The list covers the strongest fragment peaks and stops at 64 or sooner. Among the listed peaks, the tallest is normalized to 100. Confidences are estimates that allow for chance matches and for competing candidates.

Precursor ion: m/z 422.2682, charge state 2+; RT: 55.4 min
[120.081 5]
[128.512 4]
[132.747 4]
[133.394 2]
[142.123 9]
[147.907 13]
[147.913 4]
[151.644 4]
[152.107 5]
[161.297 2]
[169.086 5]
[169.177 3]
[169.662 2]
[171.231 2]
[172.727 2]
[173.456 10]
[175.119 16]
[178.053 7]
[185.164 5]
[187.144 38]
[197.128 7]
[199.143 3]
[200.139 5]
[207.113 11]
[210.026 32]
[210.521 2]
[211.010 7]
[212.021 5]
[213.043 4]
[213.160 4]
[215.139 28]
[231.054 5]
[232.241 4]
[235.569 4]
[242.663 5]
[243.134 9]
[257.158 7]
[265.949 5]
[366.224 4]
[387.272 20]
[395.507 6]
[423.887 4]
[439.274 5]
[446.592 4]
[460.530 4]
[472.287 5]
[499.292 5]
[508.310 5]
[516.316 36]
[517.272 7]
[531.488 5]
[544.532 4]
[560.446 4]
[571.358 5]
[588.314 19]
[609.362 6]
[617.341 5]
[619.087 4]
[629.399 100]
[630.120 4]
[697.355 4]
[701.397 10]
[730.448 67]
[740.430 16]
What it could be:
1. ITIELVR - near certain
Precursor mass error: -0.8 ppm
Bonds covered: 5 of 6
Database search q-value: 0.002
Species: Dehalococcoides mccartyi
Assigned peaks:
[120.081 5] "unassigned"
[128.512 4] "unassigned"
[132.747 4] "unassigned"
[133.394 2] "unassigned"
[142.123 9] "unassigned"
[147.907 13] "unassigned"
[147.913 4] "unassigned"
[151.644 4] "unassigned"
[152.107 5] "unassigned"
[161.297 2] "unassigned"
[169.086 5] "unassigned"
[169.177 3] "unassigned"
[169.662 2] "unassigned"
[171.231 2] "unassigned"
[172.727 2] "unassigned"
[173.456 10] "unassigned"
[175.119 16] "y1+"
[178.053 7] "unassigned"
[185.164 5] "int(LV-CO)"
[187.144 38] "a2+"
[197.128 7] "b2-H2O+"
[199.143 3] "unassigned"
[200.139 5] "unassigned"
[207.113 11] "unassigned"
[210.026 32] "unassigned"
[210.521 2] "unassigned"
[211.010 7] "unassigned"
[212.021 5] "unassigned"
[213.043 4] "unassigned"
[213.160 4] "int(LV)"
[215.139 28] "b2+"
[231.054 5] "unassigned"
[232.241 4] "unassigned"
[235.569 4] "unassigned"
[242.663 5] "unassigned"
[243.134 9] "int(IE)"
[257.158 7] "y2-NH3+"
[265.949 5] "unassigned"
[366.224 4] "unassigned"
[387.272 20] "y3+"
[395.507 6] "unassigned"
[423.887 4] "unassigned"
[439.274 5] "unassigned"
[446.592 4] "unassigned"
[460.530 4] "unassigned"
[472.287 5] "unassigned"
[499.292 5] "y4-NH3+"
[508.310 5] "unassigned"
[516.316 36] "y4+"
[517.272 7] "unassigned"
[531.488 5] "unassigned"
[544.532 4] "unassigned"
[560.446 4] "unassigned"
[571.358 5] "unassigned"
[588.314 19] "unassigned"
[609.362 6] "unassigned"
[617.341 5] "unassigned"
[619.087 4] "unassigned"
[629.399 100] "y5+"
[630.120 4] "unassigned"
[697.355 4] "unassigned"
[701.397 10] "unassigned"
[730.448 67] "y6+"
[740.430 16] "unassigned"

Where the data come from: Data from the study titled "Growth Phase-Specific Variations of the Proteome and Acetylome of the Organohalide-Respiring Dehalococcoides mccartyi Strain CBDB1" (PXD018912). The sample analysed here came from Dehalococcoides mccartyi CBDB1. The sample: strain: CBDB1; material: cells; medium: carbonate-buffered synthetic medium with acetate, hydrogen and 1,2,3-trichlorobenzene. The enzyme used for digestion was trypsin.